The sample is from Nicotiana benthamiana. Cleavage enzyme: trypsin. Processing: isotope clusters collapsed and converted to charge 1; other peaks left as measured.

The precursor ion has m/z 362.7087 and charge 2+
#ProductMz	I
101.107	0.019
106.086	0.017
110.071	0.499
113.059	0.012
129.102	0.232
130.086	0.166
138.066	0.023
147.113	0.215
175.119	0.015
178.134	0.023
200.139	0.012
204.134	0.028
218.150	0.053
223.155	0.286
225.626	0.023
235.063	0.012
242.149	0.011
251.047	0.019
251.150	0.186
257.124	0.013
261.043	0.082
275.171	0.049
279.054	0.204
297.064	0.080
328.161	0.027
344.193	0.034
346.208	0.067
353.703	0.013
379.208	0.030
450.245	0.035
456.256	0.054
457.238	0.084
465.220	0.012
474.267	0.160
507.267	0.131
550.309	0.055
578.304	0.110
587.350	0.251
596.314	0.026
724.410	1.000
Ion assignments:
147.113  y1 +K
218.150  y2 +A
275.171  y3 +G
346.208  y4 +A
474.267  y5 +Q
587.350  y6 +I
251.150  b2 +HI
379.208  b3 +Q
450.245  b4 +A
225.626  b4(2+)
507.267  b5 +G
578.304  b6 +A
129.102  y1-H2O
130.086  y1-NH3
200.139  y2-H2O
457.238  y5-NH3
223.155  a2
550.309  a6
353.703  precursor-H2O(2+)
724.410  precursor
242.149  internal IQ
257.124  internal QAG
328.161  internal QAGA
101.107  imm K
110.071  imm H
Leading candidate: HIQAGAK
Reliability: fairly confident, 95%
Formula: C31H53N11O9; Theoretical neutral mass: 723.4028 Da; Share of listed intensity explained: 85%; Cleavages seen: 6 of 6; Measured neutral mass: 723.403 Da